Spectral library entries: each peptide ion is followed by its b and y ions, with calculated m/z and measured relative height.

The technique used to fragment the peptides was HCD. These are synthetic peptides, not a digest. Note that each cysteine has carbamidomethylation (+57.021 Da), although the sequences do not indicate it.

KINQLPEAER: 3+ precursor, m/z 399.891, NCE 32
[175.1190, 21] [y1]
[178.6183, 1] [b3++]
[242.1863, 2] [b2]
[242.6475, 1] [b4++]
[301.1506, 20] [y5++]
[304.1616, 3] [y2]
[356.2292, 5] [b3]
[375.1987, 30] [y3]
[484.2878, 19] [b4]
[504.2412, 26] [y4]
[597.3719, 5] [b5]
[601.2940, 100] [y5]
[714.3781, 1] [y6]

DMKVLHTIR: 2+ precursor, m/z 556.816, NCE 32
[175.1190, 17] [y1]
[247.0747, 3] [b2]
[263.6584, 3] [y4++]
[288.2030, 5] [y2]
[320.2005, 3] [y5++]
[369.7347, 5] [y6++]
[375.1697, 10] [b3]
[389.2507, 17] [y3]
[413.2180, 1] [b7++]
[433.7822, 50] [y7++]
[474.2381, 30] [b4]
[499.3024, 40] [y8++]
[526.3096, 49] [y4]
[587.3221, 6] [b5]
[639.3937, 100] [y5]
[724.3810, 4] [b6]
[738.4621, 90] [y6]
[825.4287, 1] [b7]
[866.5571, 21] [y7]
[938.5128, 1] [b8]

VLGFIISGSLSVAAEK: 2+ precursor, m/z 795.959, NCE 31
[147.1128, 22] [y1]
[213.1598, 30] [b2]
[270.1812, 33] [b3]
[417.2496, 42] [b4]
[418.2296, 20] [y4]
[530.3337, 21] [b5]
[604.3301, 7] [y6]
[717.4141, 5] [y7]
[804.4462, 12] [y8]
[861.4677, 48] [y9]
[948.4996, 91] [y10]
[1061.5837, 100] [y11]
[1174.6677, 41] [y12]
[1378.7577, 22] [y14]

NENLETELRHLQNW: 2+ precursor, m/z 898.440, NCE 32
[205.0972, 12] [y1]
[244.0928, 100] [b2]
[319.1401, 24] [y2]
[358.1357, 69] [b3]
[447.1987, 13] [y3]
[471.2198, 30] [b4]
[550.2725, 1] [b9++]
[560.2827, 4] [y4]
[598.8122, 2] [y9++]
[600.2624, 8] [b5]
[618.8020, 24] [b10++]
[663.3335, 1] [y10++]
[675.3441, 23] [b11++]
[697.3416, 16] [y5]
[701.3101, 2] [b6]
[719.8755, 6] [y11++]
[739.3734, 45] [b12++]
[776.8970, 17] [y12++]
[796.3948, 34] [b13++]
[830.3527, 3] [b7]
[841.4183, 7] [y13++]
[853.4427, 32] [y6]
[966.5268, 37] [y7]
[1095.5695, 24] [y8]
[1099.5378, 26] [b9]
[1196.6171, 65] [y9]
[1236.5967, 22] [b10]
[1325.6597, 63] [y10]
[1349.6808, 26] [b11]
[1438.7438, 21] [y11]
[1477.7394, 6] [b12]
[1552.7866, 13] [y12]

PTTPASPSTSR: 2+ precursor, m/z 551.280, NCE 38
[175.1190, 4] [y1]
[199.1077, 15] [b2]
[262.1510, 1] [y2]
[274.1454, 2] [y5++]
[300.1554, 3] [b3]
[317.6614, 1] [y6++]
[353.1799, 1] [y7++]
[363.1987, 1] [y3]
[401.7063, 14] [y8++]
[450.2307, 2] [y4]
[452.2302, 3] [y9++]
[547.2834, 26] [y5]
[634.3155, 27] [y6]
[705.3526, 20] [y7]
[739.3621, 1] [b8]
[802.4053, 100] [y8]
[903.4531, 22] [y9]
[1004.5007, 15] [y10]

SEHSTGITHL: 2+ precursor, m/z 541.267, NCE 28
[132.1019, 1] [y1]
[217.0819, 5] [b2]
[269.1608, 29] [y2]
[354.1408, 27] [b3]
[370.2085, 13] [y3]
[407.1905, 1] [b8++]
[433.2299, 100] [y8++]
[441.1729, 11] [b4]
[475.7200, 26] [b9++]
[483.2926, 2] [y4]
[497.7513, 6] [y9++]
[540.3140, 10] [y5]
[542.2205, 4] [b5]
[599.2420, 6] [b6]
[641.3617, 16] [y6]
[712.3260, 10] [b7]
[728.3937, 46] [y7]
[813.3737, 19] [b8]
[865.4526, 11] [y8]
[950.4326, 1] [b9]

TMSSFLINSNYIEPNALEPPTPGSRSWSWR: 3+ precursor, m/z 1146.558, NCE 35
[175.1190, 32] [y1]
[233.0954, 19] [b2]
[320.1275, 7] [b3]
[361.1983, 5] [y2]
[559.7781, 10] [y9++]
[658.8284, 8] [y11++]
[707.3547, 100] [y12++]
[721.3416, 10] [y5]
[771.8760, 4] [y13++]
[780.3961, 4] [b7]
[863.9366, 18] [y15++]
[969.4845, 26] [y17++]
[1034.0057, 5] [y18++]
[1090.5479, 6] [y19++]
[1272.6169, 9] [y22++]
[1413.7021, 10] [y12]

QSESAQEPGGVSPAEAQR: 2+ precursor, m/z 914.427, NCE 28
[175.1190, 3] [y1]
[216.0979, 4] [b2]
[303.1775, 4] [y2]
[345.1405, 6] [b3]
[374.2146, 6] [y3]
[432.1725, 3] [b4]
[503.2096, 6] [b5]
[534.7753, 4] [y11++]
[631.2682, 5] [b6]
[671.3471, 13] [y6]
[758.3792, 19] [y7]
[760.3108, 13] [b7]
[857.4476, 2] [y8]
[971.4905, 5] [y10]
[1068.5432, 100] [y11]
[1197.5858, 15] [y12]
[1325.6444, 8] [y13]
[1396.6815, 5] [y14]
[1483.7135, 4] [y15]

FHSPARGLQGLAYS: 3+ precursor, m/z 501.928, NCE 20
[106.0499, 7] [y1]
[235.1133, 2] [b4++]
[269.1132, 13] [y2]
[285.1346, 5] [b2]
[340.1503, 1] [y3]
[372.1666, 2] [b3]
[377.1932, 1] [b7++]
[453.2344, 1] [y4]
[497.7645, 2] [b9++]
[526.2752, 4] [b10++]
[582.8173, 19] [b11++]
[610.3251, 1] [y12++]
[618.3358, 100] [b12++]
[638.3144, 1] [y6]
[699.8675, 31] [b13++]
[1235.6643, 1] [b12]

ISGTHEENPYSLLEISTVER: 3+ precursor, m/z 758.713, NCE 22
[175.1190, 8] [y1]
[304.1616, 6] [y2]
[483.2198, 12] [b9++]
[504.2776, 27] [y4]
[591.3097, 64] [y5]
[608.2675, 27] [b11++]
[664.8095, 35] [b12++]
[704.3937, 60] [y6]
[721.3515, 43] [b13++]
[785.8728, 72] [b14++]
[833.4363, 100] [y7]
[842.4149, 8] [b15++]
[868.3795, 10] [b8]
[946.5204, 31] [y8]
[1146.6365, 28] [y10]
[1215.5277, 8] [b11]

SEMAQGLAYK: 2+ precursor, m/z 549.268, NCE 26
[147.1128, 17] [y1]
[217.0819, 100] [b2]
[310.1761, 10] [y2]
[340.1923, 2] [y6++]
[348.1224, 26] [b3]
[381.2133, 14] [y3]
[419.1595, 10] [b4]
[441.2311, 26] [y8++]
[551.3188, 36] [y5]
[679.3774, 33] [y6]
[750.4145, 59] [y7]
[881.4550, 69] [y8]

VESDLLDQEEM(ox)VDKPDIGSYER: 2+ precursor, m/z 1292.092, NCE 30
[175.1190, 11] [y1]
[229.1183, 10] [b2]
[304.1616, 5] [y2]
[316.1503, 9] [b3]
[431.1772, 10] [b4]
[467.2249, 4] [y3]
[544.2613, 20] [b5]
[554.2569, 5] [y4]
[611.2784, 28] [y5]
[657.3454, 10] [b6]
[724.3624, 52] [y6]
[772.3723, 10] [b7]
[839.3893, 6] [y7]
[900.4309, 5] [b8]
[906.4094, 12] [y15++]
[930.4144, 2] [b16++]
[936.4421, 100] [y8]
[963.9229, 8] [y16++]
[1020.4650, 5] [y17++]
[1029.4735, 7] [b9]
[1064.5371, 45] [y9]
[1077.0070, 7] [y18++]
[1134.5205, 3] [y19++]
[1158.5161, 7] [b10]
[1178.0365, 5] [y20++]
[1179.5641, 23] [y10]
[1242.5577, 4] [y21++]
[1278.6324, 10] [y11]
[1305.5515, 4] [b11]
[1404.6199, 2] [b12]
[1425.6678, 6] [y12]
[1519.6469, 4] [b13]
[1554.7104, 4] [y13]
[1683.7531, 3] [y14]
[1811.8116, 2] [y15]
[1859.8215, 2] [b16]

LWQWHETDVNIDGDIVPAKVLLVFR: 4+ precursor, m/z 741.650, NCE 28
[175.1190, 6] [y1]
[300.1707, 26] [b2]
[322.1874, 3] [y2]
[421.2558, 3] [y3]
[428.2292, 6] [b3]
[437.7973, 1] [y7++]
[521.8422, 43] [y9++]
[534.3398, 6] [y4]
[548.7460, 18] [b8++]
[552.3345, 2] [y15+++]
[571.3764, 13] [y10++]
[598.2802, 6] [b9++]
[627.9185, 9] [y11++]
[647.4239, 5] [y5]
[655.3016, 31] [b10++]
[685.4319, 6] [y12++]
[711.8437, 6] [b11++]
[713.9427, 44] [y13++]
[746.4923, 5] [y6]
[751.3674, 2] [b5]
[769.3572, 2] [b12++]
[771.4561, 100] [y14++]
[784.0970, 4] [y21+++]
[827.9982, 32] [y15++]
[846.1235, 4] [y22+++]
[880.4100, 3] [b6]
[885.0197, 27] [y16++]
[888.8096, 10] [y23+++]
[934.5538, 2] [y17++]
[950.8361, 5] [y24+++]
[981.4577, 3] [b7]
[1042.6771, 43] [y9]
[1096.4846, 15] [b8]
[1141.7456, 4] [y10]
[1195.5531, 13] [b9]
[1309.5961, 16] [b10]

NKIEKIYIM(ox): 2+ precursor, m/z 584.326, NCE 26
[166.0532, 50] [y1]
[243.1452, 47] [b2]
[279.1373, 27] [y2]
[356.2292, 39] [b3]
[442.2006, 19] [y3]
[445.2607, 3] [b7++]
[485.2718, 12] [b4]
[501.8028, 7] [b8++]
[527.3043, 25] [y8++]
[555.2847, 7] [y4]
[613.3668, 5] [b5]
[683.3796, 14] [y5]
[726.4509, 16] [b6]
[812.4222, 71] [y6]
[889.5142, 20] [b7]
[925.5063, 100] [y7]
[1002.5983, 29] [b8]